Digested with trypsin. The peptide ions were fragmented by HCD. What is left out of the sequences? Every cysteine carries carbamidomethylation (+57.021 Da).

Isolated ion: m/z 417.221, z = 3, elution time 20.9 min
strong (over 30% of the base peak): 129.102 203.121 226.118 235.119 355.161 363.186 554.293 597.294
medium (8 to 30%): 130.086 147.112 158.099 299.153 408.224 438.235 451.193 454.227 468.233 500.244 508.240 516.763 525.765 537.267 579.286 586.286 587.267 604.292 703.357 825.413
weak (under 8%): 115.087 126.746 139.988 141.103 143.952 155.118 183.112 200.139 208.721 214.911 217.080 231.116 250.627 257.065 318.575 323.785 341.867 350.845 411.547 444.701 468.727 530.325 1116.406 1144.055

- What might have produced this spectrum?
  KAPQEVPHSEK
Reliability: secure
Close rivals: none in contention

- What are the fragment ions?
  y1-H2O+ 129.102, y1-NH3+ 130.086, y1+ 147.112, b2-NH3+ 183.112, b2+ 200.139, int. SE 217.080, int. PQ 226.118, int. PH 235.119, y4++ 250.627, y5++ 299.153, y9+++ 350.845, int. PQE 355.161, y3+ 363.186, b4-NH3+ 408.224, prec-NH3+++ 411.547, int. PHSE 451.193, int. PQEV 454.227, y8-H2O++ 468.233, y8-NH3++ 468.727, y4+ 500.244, y9-H2O++ 516.763, y9++ 525.765, b5-NH3+ 537.267, b5+ 554.293, y5-H2O+ 579.286, y5+ 597.294, y7+ 825.413